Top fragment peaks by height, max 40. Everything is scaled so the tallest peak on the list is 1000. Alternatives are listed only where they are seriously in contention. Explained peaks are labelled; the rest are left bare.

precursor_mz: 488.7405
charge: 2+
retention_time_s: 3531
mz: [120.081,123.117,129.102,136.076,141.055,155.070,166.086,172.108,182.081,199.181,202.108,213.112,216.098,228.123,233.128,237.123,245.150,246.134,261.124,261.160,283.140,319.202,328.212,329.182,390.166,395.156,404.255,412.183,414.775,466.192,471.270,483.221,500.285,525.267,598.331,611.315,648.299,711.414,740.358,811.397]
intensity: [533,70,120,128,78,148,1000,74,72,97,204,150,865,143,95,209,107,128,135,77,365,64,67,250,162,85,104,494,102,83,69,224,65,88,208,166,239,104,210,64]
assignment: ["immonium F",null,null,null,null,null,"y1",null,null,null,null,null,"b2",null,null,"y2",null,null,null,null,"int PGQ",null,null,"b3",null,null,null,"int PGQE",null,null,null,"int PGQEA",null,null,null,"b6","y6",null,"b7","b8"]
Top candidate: SQLPGQEAF, secure
Formula: C43H65N11O15
Theoretical neutral mass: 975.4662 Da
Error: +0.3 ppm
Precursor neutral mass: 975.466 Da
Stretches of unproven order: S1-Q2, P4-Q6

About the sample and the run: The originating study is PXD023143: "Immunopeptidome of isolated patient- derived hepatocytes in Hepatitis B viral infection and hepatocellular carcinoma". The sample under study is from Homo sapiens. Sample details: extract: HLA-I bound peptides (immunoprecipitation). The peptides were analyzed without enzymatic digestion. Spectra from Orbitrap Fusion Lumos, fragmentation method HCD.